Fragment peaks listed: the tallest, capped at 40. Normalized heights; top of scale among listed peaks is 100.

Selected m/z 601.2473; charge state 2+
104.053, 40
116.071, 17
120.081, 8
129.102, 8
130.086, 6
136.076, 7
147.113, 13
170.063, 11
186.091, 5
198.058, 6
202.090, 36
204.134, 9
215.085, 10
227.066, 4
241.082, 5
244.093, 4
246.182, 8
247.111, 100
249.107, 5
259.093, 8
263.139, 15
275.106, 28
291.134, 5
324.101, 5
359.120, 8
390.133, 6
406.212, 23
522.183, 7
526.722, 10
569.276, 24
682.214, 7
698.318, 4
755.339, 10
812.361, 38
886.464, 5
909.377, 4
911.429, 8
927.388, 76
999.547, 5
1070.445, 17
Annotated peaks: 104.053 imm M; 129.102 y1-H2O; 130.086 y1-NH3; 136.076 imm Y; 147.113 y1; 241.082 int(E(+14.02)D-H2O); 244.093 int(GGE); 246.182 y2; 247.111 a2; 259.093 int(E(+14.02)D); 275.106 b2; 324.101 int(YC(+57.02)); 359.120 int(DGGE); 390.133 b3; 406.212 y3; 526.722 y9-H2O++; 569.276 y4; 698.318 y5; 755.339 y6; 812.361 y7; 909.377 y8-H2O; 927.388 y8; 1070.445 y9
Candidates:
- ME(+14.02)DGGEYC(+57.02)VK, 0.90
Calculated monoisotopic mass: 1200.4791 Da
Precursor error: +0.8 ppm
Bond coverage: 9 of 9
Neutral mass: 1200.480 Da
Stretches of unproven order: none

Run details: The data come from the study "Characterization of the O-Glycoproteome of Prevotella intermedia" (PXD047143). The sample derives from Prevotella intermedia ATCC 25611 = DSM 20706. The sample: strain: ATCC 25611. The peptides result from digestion with trypsin. Measurements were performed with Orbitrap Fusion Lumos as the instrument.